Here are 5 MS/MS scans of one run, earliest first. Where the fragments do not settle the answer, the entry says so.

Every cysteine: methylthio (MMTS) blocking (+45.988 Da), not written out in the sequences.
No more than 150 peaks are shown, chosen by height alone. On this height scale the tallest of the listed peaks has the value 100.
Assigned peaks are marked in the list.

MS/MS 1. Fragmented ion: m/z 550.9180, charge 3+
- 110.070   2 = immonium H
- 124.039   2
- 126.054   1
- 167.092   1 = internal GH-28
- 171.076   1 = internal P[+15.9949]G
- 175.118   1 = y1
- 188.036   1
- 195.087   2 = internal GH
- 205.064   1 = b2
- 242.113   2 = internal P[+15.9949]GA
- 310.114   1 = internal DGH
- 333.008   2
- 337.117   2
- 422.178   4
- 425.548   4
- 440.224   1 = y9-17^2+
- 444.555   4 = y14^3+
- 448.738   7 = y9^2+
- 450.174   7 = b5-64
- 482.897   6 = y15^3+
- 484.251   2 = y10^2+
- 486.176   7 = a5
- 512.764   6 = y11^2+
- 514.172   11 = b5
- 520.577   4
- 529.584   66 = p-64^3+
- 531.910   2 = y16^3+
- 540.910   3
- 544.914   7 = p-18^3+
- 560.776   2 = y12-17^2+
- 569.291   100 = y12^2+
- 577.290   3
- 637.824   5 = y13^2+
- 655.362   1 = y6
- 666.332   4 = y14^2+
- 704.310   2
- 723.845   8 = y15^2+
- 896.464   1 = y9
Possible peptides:
- GM[+15.9949]DGHP[+15.9949]GAP[+15.9949]GAP[+15.9949]GRPGR (0.35)
- GM[+15.9949]DGHP[+15.9949]GAP[+15.9949]GAPGRP[+15.9949]GR (0.35)

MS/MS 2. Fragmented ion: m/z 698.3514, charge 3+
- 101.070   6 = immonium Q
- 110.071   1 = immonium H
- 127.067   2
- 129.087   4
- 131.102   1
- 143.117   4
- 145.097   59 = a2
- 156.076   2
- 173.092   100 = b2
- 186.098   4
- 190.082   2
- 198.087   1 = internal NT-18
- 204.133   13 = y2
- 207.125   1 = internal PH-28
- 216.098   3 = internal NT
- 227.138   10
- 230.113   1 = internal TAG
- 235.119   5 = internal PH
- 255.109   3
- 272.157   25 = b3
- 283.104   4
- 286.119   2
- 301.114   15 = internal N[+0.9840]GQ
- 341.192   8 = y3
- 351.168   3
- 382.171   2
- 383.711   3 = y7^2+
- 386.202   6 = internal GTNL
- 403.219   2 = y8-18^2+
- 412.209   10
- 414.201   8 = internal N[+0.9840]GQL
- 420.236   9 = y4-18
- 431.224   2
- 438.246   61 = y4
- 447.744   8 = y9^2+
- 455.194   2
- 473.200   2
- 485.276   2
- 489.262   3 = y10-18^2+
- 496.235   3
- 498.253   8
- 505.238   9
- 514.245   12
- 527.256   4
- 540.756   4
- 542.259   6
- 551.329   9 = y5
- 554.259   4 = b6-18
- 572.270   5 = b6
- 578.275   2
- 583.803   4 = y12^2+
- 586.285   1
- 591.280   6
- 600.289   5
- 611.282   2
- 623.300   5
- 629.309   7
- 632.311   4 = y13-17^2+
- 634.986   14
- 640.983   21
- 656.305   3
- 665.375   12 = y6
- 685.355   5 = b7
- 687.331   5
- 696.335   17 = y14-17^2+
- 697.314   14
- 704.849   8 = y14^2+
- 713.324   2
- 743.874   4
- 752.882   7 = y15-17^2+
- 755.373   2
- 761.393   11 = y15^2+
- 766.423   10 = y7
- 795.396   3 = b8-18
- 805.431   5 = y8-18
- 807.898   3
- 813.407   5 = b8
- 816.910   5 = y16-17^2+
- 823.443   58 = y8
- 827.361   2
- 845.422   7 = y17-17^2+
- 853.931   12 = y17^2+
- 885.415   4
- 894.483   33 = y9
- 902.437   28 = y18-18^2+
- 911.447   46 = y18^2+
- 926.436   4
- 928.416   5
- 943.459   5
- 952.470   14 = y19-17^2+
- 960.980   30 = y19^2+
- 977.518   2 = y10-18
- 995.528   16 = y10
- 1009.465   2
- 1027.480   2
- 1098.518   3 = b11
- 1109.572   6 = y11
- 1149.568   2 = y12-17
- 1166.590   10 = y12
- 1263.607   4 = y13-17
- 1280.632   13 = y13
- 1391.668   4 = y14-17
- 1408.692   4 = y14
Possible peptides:
- TAVN[+0.9840]GQLQNGNTAGTNLPHGK (0.90)
- TAVNGQ[+0.9840]LQNGNTAGTNLPHGK (0.05)

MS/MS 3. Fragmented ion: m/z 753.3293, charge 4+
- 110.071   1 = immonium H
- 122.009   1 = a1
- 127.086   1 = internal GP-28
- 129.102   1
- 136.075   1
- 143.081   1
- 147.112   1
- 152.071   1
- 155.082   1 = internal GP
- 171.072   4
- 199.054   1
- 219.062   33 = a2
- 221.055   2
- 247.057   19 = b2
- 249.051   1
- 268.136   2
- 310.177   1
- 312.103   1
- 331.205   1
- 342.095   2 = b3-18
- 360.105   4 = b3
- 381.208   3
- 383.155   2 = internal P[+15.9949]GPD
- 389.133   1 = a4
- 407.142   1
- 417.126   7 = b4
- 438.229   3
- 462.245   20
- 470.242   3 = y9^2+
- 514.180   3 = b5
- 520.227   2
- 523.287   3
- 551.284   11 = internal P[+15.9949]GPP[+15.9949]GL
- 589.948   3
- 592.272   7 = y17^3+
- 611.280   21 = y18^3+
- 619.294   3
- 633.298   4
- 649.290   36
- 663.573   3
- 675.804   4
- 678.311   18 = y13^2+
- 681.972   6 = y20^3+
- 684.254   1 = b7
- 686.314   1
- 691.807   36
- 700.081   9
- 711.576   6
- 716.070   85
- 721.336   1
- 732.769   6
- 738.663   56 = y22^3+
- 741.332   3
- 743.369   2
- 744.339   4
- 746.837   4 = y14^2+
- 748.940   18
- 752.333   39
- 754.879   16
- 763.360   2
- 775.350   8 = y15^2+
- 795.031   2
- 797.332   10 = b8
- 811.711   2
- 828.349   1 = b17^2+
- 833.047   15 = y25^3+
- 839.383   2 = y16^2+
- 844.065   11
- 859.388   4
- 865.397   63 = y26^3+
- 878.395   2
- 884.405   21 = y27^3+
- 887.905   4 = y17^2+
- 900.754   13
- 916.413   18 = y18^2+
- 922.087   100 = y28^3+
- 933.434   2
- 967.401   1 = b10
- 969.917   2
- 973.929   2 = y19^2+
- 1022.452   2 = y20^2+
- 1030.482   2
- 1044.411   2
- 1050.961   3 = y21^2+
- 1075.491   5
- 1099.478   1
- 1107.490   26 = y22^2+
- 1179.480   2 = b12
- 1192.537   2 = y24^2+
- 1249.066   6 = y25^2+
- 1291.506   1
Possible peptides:
- CPP[+15.9949]GPP[+15.9949]GLP[+15.9949]GPDGPQGHP[+15.9949]GMDGRP[+15.9949]GNP[+15.9949]GPR (0.30)
- CPP[+15.9949]GPP[+15.9949]GLP[+15.9949]GPDGPQGHP[+15.9949]GM[+15.9949]DGRP[+15.9949]GNPGPR (0.20)
- CPP[+15.9949]GPP[+15.9949]GLP[+15.9949]GPDGPQGHP[+15.9949]GM[+15.9949]DGRPGNP[+15.9949]GPR (0.20)
- CPP[+15.9949]GPP[+15.9949]GLP[+15.9949]GPDGPQGHPGM[+15.9949]DGRP[+15.9949]GNP[+15.9949]GPR (0.05)

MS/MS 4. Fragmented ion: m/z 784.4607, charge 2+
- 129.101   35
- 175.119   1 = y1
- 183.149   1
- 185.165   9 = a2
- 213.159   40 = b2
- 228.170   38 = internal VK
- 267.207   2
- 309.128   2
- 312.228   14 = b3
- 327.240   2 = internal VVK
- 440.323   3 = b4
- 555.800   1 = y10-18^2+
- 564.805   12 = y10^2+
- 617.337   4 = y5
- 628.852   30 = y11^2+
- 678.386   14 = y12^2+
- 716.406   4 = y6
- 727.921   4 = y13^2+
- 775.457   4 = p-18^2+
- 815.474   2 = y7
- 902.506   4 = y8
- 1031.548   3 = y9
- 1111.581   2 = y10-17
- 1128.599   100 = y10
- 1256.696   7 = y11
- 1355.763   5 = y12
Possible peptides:
- IVVKPESVVTLNNR (0.75)

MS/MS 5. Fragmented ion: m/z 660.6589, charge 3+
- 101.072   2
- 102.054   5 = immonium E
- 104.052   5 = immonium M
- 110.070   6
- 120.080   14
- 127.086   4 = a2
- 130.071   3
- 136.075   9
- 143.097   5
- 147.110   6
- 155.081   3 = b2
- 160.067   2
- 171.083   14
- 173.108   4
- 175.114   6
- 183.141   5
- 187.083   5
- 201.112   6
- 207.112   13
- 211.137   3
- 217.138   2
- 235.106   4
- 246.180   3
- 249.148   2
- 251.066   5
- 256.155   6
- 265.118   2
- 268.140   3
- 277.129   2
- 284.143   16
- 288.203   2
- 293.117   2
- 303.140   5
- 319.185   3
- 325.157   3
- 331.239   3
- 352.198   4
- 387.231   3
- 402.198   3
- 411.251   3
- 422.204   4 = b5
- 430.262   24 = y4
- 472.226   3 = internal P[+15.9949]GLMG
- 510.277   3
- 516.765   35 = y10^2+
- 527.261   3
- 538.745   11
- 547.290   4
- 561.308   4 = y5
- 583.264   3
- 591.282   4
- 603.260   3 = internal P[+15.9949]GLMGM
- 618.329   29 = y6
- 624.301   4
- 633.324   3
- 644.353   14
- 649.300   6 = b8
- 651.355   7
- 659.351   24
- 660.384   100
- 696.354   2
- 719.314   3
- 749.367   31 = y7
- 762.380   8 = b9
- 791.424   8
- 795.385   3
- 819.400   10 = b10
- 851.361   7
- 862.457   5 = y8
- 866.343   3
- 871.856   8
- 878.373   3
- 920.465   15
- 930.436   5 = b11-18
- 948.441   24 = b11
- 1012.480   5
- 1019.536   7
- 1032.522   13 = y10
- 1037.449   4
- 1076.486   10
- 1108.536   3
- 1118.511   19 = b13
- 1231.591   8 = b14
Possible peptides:
- GPP[+15.9949]GPP[+15.9949]GGLGEP[+15.9949]GLMGMP[+15.9949]GLK (0.70)

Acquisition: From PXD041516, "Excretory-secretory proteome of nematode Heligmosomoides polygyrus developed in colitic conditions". The sample is from Heligmosomoides polygyrus bakeri. Conditions of this sample: material: excretory-secretory products; time: L4 stage (6 days post infection). The enzyme used for digestion was trypsin. Instrument | LTQ Orbitrap Elite.